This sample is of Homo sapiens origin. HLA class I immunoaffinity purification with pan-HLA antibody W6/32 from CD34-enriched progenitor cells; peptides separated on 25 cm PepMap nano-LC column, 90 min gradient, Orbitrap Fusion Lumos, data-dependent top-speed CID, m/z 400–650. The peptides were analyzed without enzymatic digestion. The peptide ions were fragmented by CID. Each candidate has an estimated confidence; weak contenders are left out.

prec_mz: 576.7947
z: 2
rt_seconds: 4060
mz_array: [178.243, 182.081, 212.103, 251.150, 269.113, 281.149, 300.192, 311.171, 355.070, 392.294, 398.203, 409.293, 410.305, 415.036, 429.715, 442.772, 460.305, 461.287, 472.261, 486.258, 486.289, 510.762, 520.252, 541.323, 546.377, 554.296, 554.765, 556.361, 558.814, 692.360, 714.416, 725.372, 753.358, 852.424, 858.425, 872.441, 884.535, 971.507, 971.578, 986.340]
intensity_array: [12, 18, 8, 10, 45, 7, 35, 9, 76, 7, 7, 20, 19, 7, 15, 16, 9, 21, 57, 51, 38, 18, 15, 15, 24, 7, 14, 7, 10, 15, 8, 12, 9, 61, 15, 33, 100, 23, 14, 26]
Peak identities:
b8^2 486.258
b7 872.441
b8 971.507
y1 182.081
y8^2 520.252
b6 725.372
y2 281.149
Suggested sequence: LPDRGWFVY (confidence 99%)
Chemical formula: C57H77N13O13 | Theoretical neutral mass: 1151.5764 Da | Precursor mass error: -1.3 ppm | Matched intensity: 18% | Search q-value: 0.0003 | Protein: Insulin-degrading enzyme (IDE, P14735) | Position in protein: 771-779 | Residues whose order the peaks leave open: P2-W6